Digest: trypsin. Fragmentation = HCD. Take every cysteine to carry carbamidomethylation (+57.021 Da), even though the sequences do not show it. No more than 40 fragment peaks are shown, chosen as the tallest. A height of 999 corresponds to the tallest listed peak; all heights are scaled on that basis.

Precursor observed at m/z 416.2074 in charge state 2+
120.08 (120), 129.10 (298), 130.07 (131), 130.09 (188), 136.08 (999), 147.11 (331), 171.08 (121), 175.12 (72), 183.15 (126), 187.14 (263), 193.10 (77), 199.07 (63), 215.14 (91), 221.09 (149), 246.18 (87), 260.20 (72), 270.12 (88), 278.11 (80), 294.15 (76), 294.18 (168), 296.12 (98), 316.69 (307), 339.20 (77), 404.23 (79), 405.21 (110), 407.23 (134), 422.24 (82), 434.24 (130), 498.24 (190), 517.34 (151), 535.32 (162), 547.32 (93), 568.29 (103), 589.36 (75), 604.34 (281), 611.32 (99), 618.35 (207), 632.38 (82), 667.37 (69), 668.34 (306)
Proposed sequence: YGLGFM(+15.99)K 0.99
Monoisotopic mass: 830.3997 Da
Precursor error: +0.7 ppm
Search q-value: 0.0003
Order not shown by the fragments: G4-F5
Annotation:
120.08	imm F
129.10	y1-H2O
130.09	y1-NH3
136.08	imm Y
147.11	y1
193.10	a2
221.09	b2
294.15	y2
434.24	y4-CH4SO
498.24	y4
547.32	y5-CH4SO
604.34	y6-CH4SO
611.32	y5
668.34	y6